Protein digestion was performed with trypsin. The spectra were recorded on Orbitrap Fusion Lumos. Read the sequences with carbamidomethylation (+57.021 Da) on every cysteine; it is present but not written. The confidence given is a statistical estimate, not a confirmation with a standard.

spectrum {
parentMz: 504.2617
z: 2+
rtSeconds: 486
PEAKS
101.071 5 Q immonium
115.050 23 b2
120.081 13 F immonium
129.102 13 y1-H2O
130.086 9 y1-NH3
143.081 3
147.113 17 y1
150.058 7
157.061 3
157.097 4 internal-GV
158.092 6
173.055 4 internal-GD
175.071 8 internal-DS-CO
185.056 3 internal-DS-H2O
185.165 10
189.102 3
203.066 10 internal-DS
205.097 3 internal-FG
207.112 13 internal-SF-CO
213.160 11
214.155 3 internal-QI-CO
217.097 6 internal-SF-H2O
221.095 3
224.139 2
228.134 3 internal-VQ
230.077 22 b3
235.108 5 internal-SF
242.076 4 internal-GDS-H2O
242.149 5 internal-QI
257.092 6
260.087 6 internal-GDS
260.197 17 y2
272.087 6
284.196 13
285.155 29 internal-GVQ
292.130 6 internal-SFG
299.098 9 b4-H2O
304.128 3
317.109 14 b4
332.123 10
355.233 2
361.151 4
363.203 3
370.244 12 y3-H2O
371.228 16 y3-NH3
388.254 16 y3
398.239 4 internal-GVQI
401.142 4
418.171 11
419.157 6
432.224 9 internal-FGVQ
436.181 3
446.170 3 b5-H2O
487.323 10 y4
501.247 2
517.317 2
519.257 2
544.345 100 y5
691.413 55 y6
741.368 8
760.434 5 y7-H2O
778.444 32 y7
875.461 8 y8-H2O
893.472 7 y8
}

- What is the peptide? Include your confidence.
  GGDSFGVQIK, probability 99%